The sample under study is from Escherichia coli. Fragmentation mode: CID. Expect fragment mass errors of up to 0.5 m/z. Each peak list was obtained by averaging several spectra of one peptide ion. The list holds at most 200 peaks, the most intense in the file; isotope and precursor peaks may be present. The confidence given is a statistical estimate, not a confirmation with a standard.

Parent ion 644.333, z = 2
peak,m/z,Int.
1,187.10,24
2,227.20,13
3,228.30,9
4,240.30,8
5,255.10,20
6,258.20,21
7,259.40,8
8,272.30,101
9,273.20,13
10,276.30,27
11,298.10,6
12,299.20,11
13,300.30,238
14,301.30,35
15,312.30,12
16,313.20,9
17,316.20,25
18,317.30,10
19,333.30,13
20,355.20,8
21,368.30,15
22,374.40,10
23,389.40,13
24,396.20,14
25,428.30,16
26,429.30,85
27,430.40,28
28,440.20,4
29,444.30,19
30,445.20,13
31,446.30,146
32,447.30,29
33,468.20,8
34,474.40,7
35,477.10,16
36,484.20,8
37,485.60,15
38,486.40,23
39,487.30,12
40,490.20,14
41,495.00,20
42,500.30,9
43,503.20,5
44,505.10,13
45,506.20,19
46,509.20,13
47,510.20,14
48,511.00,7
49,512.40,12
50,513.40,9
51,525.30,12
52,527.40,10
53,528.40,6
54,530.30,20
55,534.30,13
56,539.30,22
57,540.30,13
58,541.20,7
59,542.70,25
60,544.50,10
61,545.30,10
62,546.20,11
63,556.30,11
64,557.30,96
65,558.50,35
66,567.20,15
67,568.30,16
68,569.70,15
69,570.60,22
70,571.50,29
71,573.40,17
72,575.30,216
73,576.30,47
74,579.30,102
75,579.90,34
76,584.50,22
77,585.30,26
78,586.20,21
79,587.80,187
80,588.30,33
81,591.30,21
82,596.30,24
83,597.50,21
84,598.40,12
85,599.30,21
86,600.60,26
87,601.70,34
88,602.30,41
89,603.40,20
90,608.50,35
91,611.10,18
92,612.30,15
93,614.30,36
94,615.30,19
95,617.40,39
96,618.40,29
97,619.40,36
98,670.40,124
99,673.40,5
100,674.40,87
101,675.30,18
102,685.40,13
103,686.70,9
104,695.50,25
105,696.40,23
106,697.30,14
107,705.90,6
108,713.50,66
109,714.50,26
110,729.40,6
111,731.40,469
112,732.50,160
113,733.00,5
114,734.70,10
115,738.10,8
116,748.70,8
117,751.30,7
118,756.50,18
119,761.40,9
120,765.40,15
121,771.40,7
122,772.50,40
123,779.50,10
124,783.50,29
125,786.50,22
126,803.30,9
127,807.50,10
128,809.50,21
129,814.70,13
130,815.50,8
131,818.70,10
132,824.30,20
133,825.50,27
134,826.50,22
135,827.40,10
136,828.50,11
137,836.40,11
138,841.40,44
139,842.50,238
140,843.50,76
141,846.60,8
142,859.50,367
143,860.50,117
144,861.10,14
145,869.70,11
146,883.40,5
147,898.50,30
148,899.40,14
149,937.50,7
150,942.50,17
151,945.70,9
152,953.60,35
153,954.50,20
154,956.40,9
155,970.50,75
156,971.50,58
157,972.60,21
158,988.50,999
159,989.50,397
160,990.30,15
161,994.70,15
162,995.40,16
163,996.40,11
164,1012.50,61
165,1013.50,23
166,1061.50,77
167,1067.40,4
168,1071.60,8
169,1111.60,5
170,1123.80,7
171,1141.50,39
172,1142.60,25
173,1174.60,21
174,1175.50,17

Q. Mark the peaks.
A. 258.20: y2-H2O, 272.30: a2, 276.30: y2, 300.30: b2, 429.30: b3 or y4-NH3, 446.30: y4, 447.30: y4 isotope, 539.30: b4-H2O, 557.30: b4, 575.30: y5, 576.30: y5 isotope, 587.80: y10 2+, 596.30: b5-H2O, 614.30: b5, 674.40: y6, 675.30: y6 isotope, 731.40: y7, 732.50: y7 isotope, 825.50: b7-NH3, 841.40: y8-H2O, 842.50: b7 or y8-NH3, 859.50: y8, 860.50: y8 isotope, 970.50: y9-H2O, 988.50: y9, 989.50: y9 isotope, 1012.50: b9, 1013.50: b9 isotope, 1141.50: b10, 1142.60: b10 isotope, 1174.60: y10, 1175.50: y10 isotope

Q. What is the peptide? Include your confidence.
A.
1. LWEQGVEGIEK, very strong

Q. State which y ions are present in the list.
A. y2, y4, y5, y6, y7, y8, y9 and y10.

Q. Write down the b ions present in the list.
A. b2, b4, b5, b9 and b10.